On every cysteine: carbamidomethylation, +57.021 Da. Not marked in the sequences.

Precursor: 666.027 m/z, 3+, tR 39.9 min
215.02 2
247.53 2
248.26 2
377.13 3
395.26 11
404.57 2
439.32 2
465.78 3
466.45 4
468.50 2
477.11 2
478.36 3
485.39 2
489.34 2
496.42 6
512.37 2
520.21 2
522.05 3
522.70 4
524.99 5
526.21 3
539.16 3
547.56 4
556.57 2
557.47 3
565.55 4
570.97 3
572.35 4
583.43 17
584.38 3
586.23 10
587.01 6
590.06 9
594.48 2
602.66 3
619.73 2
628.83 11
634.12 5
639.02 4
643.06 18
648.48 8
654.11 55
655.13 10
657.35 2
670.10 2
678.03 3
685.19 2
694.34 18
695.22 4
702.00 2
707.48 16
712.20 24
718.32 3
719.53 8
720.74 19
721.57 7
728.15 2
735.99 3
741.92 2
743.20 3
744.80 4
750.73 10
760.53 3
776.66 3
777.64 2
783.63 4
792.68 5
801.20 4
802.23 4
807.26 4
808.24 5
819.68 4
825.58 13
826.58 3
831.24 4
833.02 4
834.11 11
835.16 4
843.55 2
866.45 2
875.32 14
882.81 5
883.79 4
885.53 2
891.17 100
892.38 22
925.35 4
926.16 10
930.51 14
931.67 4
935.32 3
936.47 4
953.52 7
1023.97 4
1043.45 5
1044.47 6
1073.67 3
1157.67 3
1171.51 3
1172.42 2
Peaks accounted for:
248.26 → y2
395.26 → y3
496.42 → y4
712.20 → y6
825.58 → y7
953.52 → y8
930.51 → b8
586.23 → b10²⁺
643.06 → b11²⁺
707.48 → b12²⁺
750.73 → b13²⁺
875.32 → b15²⁺
694.34 → y6-H2O
583.43 → y5 or y10²⁺
695.22 → y6-H2O isotope
826.58 → y7 isotope
931.67 → b8 isotope
Ranking: {"LVKDDLFVIQLESTM[+15.9949]TK": "confident, 99%"}
Mods: oxidation on M15 | Chemical formula: C89H150N20O29S | Calculated mass: 1995.0598 Da | Bonds covered: 8 of 16 | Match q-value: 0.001 | Protein's organism: Anaerotignum neopropionicum | Order not fixed by the main ion series: L1-V8, T16-K17

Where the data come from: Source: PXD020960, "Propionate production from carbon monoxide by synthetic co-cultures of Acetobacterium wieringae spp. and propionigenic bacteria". Organisms in this study: Acetobacterium wieringae and Anaerotignum neopropionicum DSM 3847. Sample conditions: strain: Acetobacterium wieringae strain JM + Anaerotignum neopropionicum DSM 3847; material: cell pellet; treatment: carbon monoxide with 20 mM acetate; medium: basal medium with 1 mM formate, 0.1 g/L yeast extract, 20 mM acetate, CO/N2/CO2 (50:30:20) headspace; time: day 15; extract: SDS lysate, in-gel trypsin digest; fraction: gel slice 1. Proteins were digested with trypsin. These are CID spectra acquired on LTQ Orbitrap. Fragments were measured at unit resolution, so match them within 0.5 m/z.